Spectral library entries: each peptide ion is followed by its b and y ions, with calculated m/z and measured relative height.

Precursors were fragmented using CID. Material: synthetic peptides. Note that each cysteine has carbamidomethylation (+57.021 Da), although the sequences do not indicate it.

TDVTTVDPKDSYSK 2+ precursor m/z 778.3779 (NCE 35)
234.145 / 1 [y2]
316.150 / 4 [b3]
397.208 / 1 [y3]
412.711 / 2 [y7(2+)]
417.198 / 8 [b4]
484.240 / 14 [y4]
518.246 / 4 [b5]
519.759 / 2 [y9(2+)]
570.283 / 7 [y10(2+)]
599.267 / 15 [y5]
617.314 / 5 [b6]
620.806 / 21 [y11(2+)]
670.341 / 36 [y12(2+)]
727.362 / 3 [y6]
732.341 / 17 [b7]
824.415 / 100 [y7]
939.442 / 43 [y8]
1038.510 / 22 [y9]
1072.516 / 12 [b10]
1139.558 / 18 [y10]
1159.548 / 1 [b11]
1240.606 / 10 [y11]
1322.611 / 3 [b12]
1409.643 / 1 [b13]

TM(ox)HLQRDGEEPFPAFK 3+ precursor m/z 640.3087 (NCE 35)
249.090 / 4 [b2]
294.181 / 3 [y2]
353.700 / 6 [y6(2+)]
386.149 / 4 [b3]
392.200 / 2 [b6(2+)]
418.221 / 2 [y7(2+)]
449.714 / 4 [b7(2+)]
462.271 / 12 [y4]
478.224 / 3 [b8(2+)]
499.233 / 6 [b4]
511.253 / 3 [y9(2+)]
542.746 / 18 [b9(2+)]
568.767 / 2 [y10(2+)]
607.267 / 58 [b10(2+)]
609.340 / 4 [y5]
627.292 / 4 [b5]
646.817 / 5 [y11(2+)]
655.793 / 3 [b11(2+)]
706.392 / 32 [y6]
710.846 / 25 [y12(2+)]
729.328 / 9 [b12(2+)]
767.388 / 33 [y13(2+)]
777.854 / 2 [b13(2+)]
783.393 / 1 [b6]
813.372 / 15 [b14(2+)]
835.918 / 100 [y14(2+)]
886.907 / 10 [b15(2+)]
964.477 / 2 [y8]
1021.499 / 4 [y9]
1084.484 / 1 [b9]
1136.526 / 1 [y10]
1213.527 / 3 [b10]

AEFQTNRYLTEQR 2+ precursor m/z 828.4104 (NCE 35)
303.178 / 32 [y2]
432.220 / 7 [y3]
483.262 / 1 [y7(2+)]
533.268 / 10 [y4]
540.283 / 2 [y8(2+)]
577.262 / 1 [b5]
612.804 / 1 [b10(2+)]
646.352 / 11 [y5]
654.836 / 3 [y10(2+)]
677.325 / 1 [b11(2+)]
728.371 / 100 [y11(2+)]
792.892 / 7 [y12(2+)]
809.415 / 18 [y6]
847.406 / 7 [b7]
1010.469 / 4 [b8]
1079.559 / 1 [y8]
1123.553 / 13 [b9]
1180.607 / 2 [y9]
1224.601 / 8 [b10]
1353.643 / 46 [b11]
1481.702 / 10 [b12]

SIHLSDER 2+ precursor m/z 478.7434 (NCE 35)
175.119 / 6 [y1]
201.123 / 3 [b2]
304.162 / 74 [y2]
338.182 / 17 [b3]
378.685 / 100 [y6(2+)]
419.188 / 2 [y3]
435.227 / 8 [y7(2+)]
451.266 / 13 [b4]
506.221 / 17 [y4]
538.298 / 2 [b5]
619.305 / 24 [y5]
653.325 / 59 [b6]
756.363 / 12 [y6]
782.368 / 4 [b7]